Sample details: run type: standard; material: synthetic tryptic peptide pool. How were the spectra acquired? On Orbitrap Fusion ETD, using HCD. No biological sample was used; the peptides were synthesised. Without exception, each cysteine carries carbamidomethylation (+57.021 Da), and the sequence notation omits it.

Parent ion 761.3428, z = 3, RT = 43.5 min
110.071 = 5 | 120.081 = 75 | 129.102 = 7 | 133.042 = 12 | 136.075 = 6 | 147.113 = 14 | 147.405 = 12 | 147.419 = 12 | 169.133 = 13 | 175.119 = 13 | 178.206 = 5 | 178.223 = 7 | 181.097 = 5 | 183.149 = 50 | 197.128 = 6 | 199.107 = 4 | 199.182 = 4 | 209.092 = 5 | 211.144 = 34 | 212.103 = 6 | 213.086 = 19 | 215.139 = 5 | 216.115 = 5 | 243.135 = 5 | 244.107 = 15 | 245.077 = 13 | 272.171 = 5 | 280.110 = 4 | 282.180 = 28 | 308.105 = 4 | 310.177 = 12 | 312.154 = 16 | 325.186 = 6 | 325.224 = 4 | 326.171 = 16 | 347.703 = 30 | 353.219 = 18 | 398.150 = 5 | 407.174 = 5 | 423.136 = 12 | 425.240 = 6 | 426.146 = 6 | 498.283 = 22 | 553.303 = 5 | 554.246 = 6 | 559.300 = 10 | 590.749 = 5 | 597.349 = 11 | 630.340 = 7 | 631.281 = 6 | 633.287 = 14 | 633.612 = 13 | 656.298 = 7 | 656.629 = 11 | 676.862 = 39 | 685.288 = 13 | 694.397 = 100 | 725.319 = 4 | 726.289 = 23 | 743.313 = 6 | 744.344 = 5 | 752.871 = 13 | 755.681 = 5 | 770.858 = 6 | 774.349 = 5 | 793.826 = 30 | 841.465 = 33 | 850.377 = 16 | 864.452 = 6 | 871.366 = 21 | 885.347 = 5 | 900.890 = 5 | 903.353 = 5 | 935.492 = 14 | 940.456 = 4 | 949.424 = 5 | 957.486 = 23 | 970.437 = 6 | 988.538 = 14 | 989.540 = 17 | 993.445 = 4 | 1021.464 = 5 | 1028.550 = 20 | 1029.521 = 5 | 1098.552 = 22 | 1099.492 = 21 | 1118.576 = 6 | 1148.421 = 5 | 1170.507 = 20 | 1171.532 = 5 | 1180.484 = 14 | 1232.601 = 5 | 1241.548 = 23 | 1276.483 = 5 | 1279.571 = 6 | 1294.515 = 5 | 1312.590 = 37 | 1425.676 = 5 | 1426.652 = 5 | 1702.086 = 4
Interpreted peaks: {"110.071": "imm. H", "120.081": "imm. F", "133.042": "imm. C(cam)", "175.119": "y1", "209.092": "b2-NH3", "347.703": "y6++", "407.174": "internal VCF", "423.136": "internal CFD", "426.146": "b4-NH3", "498.283": "y4", "559.300": "y9++", "597.349": "y5", "694.397": "y6", "725.319": "b7-H2O", "726.289": "b7-NH3", "743.313": "b7", "755.681": "precursor-NH3+++", "841.465": "y7", "885.347": "b8-H2O", "903.353": "b8", "988.538": "y8", "1148.421": "b10-NH3", "1232.601": "y10", "1276.483": "b11-H2O", "1294.515": "b11"}
Top hit: QPGCSNVCFDEFFPVSHVR (prob. 0.99)
Chemical formula: C100H144N28O30S2 | Calculated monoisotopic mass: 2281.0045 Da | Precursor mass error: +0.9 ppm | Share of listed intensity explained: 33% | Bonds covered: 10 of 18